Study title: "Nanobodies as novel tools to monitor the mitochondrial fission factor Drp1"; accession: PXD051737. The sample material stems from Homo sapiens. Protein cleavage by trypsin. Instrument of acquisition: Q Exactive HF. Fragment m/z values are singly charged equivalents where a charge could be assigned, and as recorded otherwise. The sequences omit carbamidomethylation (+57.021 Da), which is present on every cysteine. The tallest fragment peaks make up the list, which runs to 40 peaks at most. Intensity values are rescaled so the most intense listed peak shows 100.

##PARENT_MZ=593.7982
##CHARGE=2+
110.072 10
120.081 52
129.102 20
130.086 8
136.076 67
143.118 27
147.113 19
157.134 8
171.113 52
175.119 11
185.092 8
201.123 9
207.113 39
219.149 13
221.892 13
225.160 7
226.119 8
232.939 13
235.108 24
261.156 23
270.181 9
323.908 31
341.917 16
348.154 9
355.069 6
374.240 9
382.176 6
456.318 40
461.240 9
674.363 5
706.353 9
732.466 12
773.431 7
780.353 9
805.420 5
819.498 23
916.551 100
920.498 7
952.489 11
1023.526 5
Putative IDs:
  YAFVNW[Dioxidation]INK	0.85
Molecular formula: C57H79N13O15; Calculated monoisotopic mass: 1185.5819 Da; Share of listed intensity explained: 39%; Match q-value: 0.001
Identified fragments: 147.113 = y1 +K; 261.156 = y2 +N; 374.240 = y3 +I; 706.353 = y5 +NW[Dioxidation]; 805.420 = y6 +V; 952.489 = y7 +F; 1023.526 = y8 +A; 235.108 = b2 +YA; 382.176 = b3 +F; 129.102 = y1-H2O; 130.086 = y1-NH3; 207.113 = a2; 120.081 = immonium F; 136.076 = immonium Y